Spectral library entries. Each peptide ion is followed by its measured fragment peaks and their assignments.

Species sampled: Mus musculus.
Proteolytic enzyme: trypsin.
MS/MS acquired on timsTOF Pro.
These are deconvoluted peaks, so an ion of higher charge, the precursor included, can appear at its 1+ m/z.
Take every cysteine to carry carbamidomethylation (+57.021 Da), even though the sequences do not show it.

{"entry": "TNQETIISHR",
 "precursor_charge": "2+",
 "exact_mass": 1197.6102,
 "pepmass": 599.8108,
 "mz": [484.256, 512.292, 590.811, 625.376, 669.319, 726.424, 727.425, 800.416, 855.468, 983.523, 984.539, 1092.519, 1109.538, 1162.579, 1181.591, 1198.615, 1200.447],
 "rel_int": [15, 40, 16, 43, 16, 33, 48, 13, 50, 17, 28, 33, 22, 14, 52, 999, 63],
 "ion": ["", "y4", "parent-H2O++", "y5", "b6-H2O", "y6", "", "b7", "y7", "y8", "", "", "", "", "", "parent", ""]}
Conf.: firm, 99%